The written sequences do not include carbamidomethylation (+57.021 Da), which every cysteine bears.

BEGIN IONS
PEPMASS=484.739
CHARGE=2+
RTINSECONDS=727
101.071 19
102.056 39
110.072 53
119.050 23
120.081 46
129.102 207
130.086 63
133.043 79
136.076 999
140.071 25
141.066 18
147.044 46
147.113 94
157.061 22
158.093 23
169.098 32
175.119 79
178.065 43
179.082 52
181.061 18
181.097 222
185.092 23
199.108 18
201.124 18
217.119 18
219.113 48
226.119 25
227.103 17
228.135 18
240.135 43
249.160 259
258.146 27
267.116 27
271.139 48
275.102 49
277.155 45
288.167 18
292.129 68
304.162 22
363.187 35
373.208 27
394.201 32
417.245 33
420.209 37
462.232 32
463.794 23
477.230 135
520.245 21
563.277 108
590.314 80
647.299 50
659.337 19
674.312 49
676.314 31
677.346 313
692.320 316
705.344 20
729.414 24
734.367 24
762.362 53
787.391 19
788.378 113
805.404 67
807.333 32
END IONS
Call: YQSLGGSEK
ID confidence: almost certain
Mods: none; Elemental formula: C41H65N11O16; Bond coverage: 7 of 8; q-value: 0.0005; Source protein: F-box protein At5g06550-like (LOC116300140, A0A6P8IEU9); Position in protein: 442-450; Neutral mass: 967.463 Da; Residues the ladder does not order: S7-E8
Peak identities: 101.071 immonium Q | 102.056 immonium E | 129.102 y_1-H2O+ | 130.086 y_1-NH3+ | 136.076 immonium Y | 147.113 y_1+ | 201.124 internal-SL | 228.135 internal-LGG | 258.146 y_2-H2O+ | 275.102 b_2-NH3+ | 292.129 b_2+ | 363.187 y_3+ | 394.201 y_8-H2O++ | 420.209 y_4+ | 477.230 y_5+ | 590.314 y_6+ | 659.337 y_7-H2O+ | 677.346 y_7+ | 787.391 y_8-H2O+ | 788.378 y_8-NH3+ | 805.404 y_8+

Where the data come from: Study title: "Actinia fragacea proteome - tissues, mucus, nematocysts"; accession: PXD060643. In terms of species, the sample is from Actinia fragacea. Sample details: extract: SDT buffer protein extract, trypsin digest. Enzymatic digestion was performed using trypsin. Setup: Q Exactive HF, HCD.